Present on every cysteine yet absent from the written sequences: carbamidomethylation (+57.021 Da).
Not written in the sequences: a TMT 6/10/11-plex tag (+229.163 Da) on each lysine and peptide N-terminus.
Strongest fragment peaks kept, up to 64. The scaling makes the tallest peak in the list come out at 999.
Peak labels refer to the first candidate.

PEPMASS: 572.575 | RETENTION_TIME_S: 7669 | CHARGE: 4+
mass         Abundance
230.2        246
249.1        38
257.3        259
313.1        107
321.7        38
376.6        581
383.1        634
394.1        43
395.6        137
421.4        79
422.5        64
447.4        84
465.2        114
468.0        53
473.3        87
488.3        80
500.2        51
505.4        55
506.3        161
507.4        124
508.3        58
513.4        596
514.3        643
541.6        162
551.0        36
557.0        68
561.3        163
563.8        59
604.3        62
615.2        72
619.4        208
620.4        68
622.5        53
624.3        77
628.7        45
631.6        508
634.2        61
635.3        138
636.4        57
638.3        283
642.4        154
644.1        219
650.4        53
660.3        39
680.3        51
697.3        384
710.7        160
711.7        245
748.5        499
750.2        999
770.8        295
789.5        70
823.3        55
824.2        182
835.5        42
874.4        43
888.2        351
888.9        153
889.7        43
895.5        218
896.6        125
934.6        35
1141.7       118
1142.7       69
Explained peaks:
513.4	y2+ +HK
257.3	y2++
642.4	y3+ +E
321.7	y3++
789.5	y4+ +F
631.6	y6++ +DK
697.3	y7++ +M
465.2	y7+++
770.8	y8++ +F
506.3	b2+ +LY
619.4	b3+ +L
748.5	b4+ +E
895.5	b5+ +F
1141.7	b7+ +MD
750.2	b8++ +K
888.2	b10++ +FE
638.3	b11+++ +H
488.3	b2-H2O+
620.4	b3+ 13C
896.6	b5+ 13C
1142.7	b7+ 13C
Proposed peptide: LYLEFMDKFEHK - 0.99
Chemical formula: C100[13C]12H170N19[15N]3O26S | Cleavages seen: 10 of 11 | Protein: Vacuolar proton pump subunit B (PAPYR_10012, A0ABQ8U8N5) | Protein positions: 407-418 | Order taken from the database: L1-Y2

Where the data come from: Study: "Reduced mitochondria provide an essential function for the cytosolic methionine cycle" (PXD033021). The sample comes from Paratrimastix pyriformis. Sample conditions: material: cells; tmt channels: differential centrifugation subcellular fractions (LOPIT). Proteolytic enzyme: trypsin. Instrument = Orbitrap Fusion; fragmentation = CID. Expect fragment mass errors of up to 0.5 m/z.